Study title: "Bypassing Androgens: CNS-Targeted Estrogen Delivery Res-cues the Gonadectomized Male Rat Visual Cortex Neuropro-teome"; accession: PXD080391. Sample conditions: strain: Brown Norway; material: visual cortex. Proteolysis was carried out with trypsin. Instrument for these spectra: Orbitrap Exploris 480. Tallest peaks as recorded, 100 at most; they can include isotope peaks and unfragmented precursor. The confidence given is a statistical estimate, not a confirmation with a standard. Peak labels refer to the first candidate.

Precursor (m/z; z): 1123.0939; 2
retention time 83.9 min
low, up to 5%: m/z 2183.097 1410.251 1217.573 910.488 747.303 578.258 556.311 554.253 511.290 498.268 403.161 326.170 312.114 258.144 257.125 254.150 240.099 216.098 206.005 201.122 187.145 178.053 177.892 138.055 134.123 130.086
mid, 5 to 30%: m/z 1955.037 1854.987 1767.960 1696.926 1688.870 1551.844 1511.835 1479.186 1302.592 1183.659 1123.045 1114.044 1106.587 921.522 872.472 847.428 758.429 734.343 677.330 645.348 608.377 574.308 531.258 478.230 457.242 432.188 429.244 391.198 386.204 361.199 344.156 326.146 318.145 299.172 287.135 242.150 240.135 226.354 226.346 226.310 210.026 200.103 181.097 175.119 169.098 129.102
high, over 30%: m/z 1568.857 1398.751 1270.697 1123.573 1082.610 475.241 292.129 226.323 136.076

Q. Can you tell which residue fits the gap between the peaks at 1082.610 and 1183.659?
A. Spacing 101.049 -> threonine (T), residue mass 101.048.

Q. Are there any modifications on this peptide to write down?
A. No modifications to list.

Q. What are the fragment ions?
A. y1 +R 175.12 | y2 +W 361.20 | y3 +N 475.24 | y4 +V 574.31 | y5 +A 645.35 | y6 +L 758.43 | y7 +N 872.47 | y9 +PL 1082.61 | y10 +T 1183.66 | y11 +S 1270.70 | y12 +Q 1398.75 | y13 +I 1511.84 | y14 +G 1568.86 | y15 +Q 1696.93 | y16 +A 1767.96 | y17 +S 1854.99 | b2 +YQ 292.13 | b3 +V 391.20 | b4 +S 478.23 | b6 +AQ 677.33 | b7 +G 734.34 | b8 +I 847.43 | y14-NH3 1551.84 | b5-H2O 531.26 | int. AQ 200.10 | int. QS 216.10 | int. VSA-H2O 240.14 | int. IQ 242.15 | int. AQG 257.13 | int. VSA 258.14 | int. SAQ 287.14 | int. QGI 299.17 | int. SAQG 344.16 | int. QVSA 386.20 | int. PLNLAV 608.38 | immonium Y 136.08

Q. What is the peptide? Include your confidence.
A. YQVSAQGIQSTPLNLAVNWR
Posterior probability: 0.99

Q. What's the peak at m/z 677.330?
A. The ion observed at m/z 677.330 is b6. It represents the first 6 residues (YQVSAQ), charge 1+.

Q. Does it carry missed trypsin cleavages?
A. Missed cleavages: none.

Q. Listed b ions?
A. b2, b3, b4, b6, b7 and b8.

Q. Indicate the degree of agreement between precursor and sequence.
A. The calculated m/z equals 1123.0898; accordingly, the error equals +3.6 ppm.